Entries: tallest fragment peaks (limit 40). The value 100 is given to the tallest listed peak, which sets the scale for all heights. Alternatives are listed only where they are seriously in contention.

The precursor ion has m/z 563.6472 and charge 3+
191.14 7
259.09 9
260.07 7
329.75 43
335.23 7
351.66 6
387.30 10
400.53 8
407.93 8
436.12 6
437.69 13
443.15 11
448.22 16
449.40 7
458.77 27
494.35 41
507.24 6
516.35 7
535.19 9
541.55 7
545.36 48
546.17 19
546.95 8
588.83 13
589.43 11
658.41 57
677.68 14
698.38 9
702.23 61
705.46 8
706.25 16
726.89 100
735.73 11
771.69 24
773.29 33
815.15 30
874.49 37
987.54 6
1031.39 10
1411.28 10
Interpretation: AFGAELILTDPLLGMK, 99%
Modifications: none
Calculated mass: 1687.9219 Da
Precursor mass error: -1.2 ppm
Intensity explained: 78%
Bond coverage: 9 of 15
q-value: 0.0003
Observed mass: 1687.920 Da
Order not shown by the fragments: A1-F2, G3-I7, P11-L12
Marked peaks: a2 191.14; y6++ 329.75; y3 335.23; b7++ 351.66; y7++ 387.30; b8++ 407.93; y8++ 437.69; y4 448.22; b9++ 458.77; y9++ 494.35; b10-H2O++ 507.24; b10++ 516.35; y10-H2O++ 541.55; y6 658.41; b13++ 677.68; y13-H2O++ 698.38; b7 702.23; b14++ 706.25; y14-H2O++ 726.89; y14++ 735.73; b15++ 771.69; y7 773.29; b8 815.15; y8 874.49; y9 987.54; b10 1031.39

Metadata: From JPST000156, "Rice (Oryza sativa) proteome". This one is from Oryza sativa. Sample details: material: undifferentiated cultured cells; extract: tryptic digest; fraction: IEF fraction 1. Enzymatic digestion was performed using trypsin. MS instrument: LTQ Orbitrap. Fragment tolerance: 0.5 m/z.